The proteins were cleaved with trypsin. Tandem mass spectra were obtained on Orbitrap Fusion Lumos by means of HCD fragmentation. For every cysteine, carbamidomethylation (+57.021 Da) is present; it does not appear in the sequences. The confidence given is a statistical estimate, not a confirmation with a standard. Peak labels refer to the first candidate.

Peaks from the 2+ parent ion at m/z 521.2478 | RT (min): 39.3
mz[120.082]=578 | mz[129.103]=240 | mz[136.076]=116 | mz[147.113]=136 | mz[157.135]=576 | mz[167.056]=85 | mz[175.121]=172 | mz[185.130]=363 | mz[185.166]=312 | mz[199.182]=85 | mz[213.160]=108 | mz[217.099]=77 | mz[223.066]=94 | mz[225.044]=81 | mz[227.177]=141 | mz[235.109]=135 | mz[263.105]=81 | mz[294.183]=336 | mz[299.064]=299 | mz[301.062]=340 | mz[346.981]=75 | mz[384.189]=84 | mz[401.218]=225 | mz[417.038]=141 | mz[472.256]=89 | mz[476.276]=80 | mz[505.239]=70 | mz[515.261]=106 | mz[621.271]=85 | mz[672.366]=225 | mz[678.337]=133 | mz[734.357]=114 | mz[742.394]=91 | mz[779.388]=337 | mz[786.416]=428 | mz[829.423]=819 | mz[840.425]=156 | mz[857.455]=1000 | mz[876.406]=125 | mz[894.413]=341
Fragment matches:
ion	m/z
y1 +K	147.113
y4 +ESL	476.276
y6 +SD	678.337
y7 +T	779.388
y8 +D	894.413
b2 +FD	263.105
y1-18	129.103
y8-18	876.406
a2	235.109
Imm-F	120.082
Rank 1: FDTSDESLK
Confidence in the match: almost certain
Mods: none
Elemental formula: C44H68N10O19
Explained intensity: 24%
Bond coverage: 5 of 8
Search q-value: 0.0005
Order not shown by the fragments: S4-D5, E6-L8